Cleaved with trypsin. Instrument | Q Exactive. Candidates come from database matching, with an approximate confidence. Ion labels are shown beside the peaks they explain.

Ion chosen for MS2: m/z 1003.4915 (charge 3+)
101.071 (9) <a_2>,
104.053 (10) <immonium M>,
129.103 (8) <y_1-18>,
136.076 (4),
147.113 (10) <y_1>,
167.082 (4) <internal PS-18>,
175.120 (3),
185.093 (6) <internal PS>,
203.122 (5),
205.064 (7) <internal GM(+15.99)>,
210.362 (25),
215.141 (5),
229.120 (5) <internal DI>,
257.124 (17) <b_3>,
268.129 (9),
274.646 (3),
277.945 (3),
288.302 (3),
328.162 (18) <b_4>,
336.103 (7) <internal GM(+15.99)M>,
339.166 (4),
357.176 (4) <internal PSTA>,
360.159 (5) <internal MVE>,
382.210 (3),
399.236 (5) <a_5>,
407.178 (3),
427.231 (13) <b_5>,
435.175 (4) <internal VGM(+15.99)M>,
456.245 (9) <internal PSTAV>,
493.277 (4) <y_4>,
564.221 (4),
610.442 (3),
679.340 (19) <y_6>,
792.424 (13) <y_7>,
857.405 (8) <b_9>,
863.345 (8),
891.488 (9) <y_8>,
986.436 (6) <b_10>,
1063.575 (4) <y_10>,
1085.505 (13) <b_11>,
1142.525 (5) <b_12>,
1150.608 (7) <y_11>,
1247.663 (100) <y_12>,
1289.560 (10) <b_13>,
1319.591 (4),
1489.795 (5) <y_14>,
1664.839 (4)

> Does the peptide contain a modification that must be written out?
Yep: oxidation on M13.

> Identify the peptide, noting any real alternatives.
1. AGQAVSDDIEVGM(+15.99)MVEIPSTAVIADQFAK [85%]
2. AGQAVSDDIEVGMM(+15.99)VEIPSTAVIADQFAK [15%]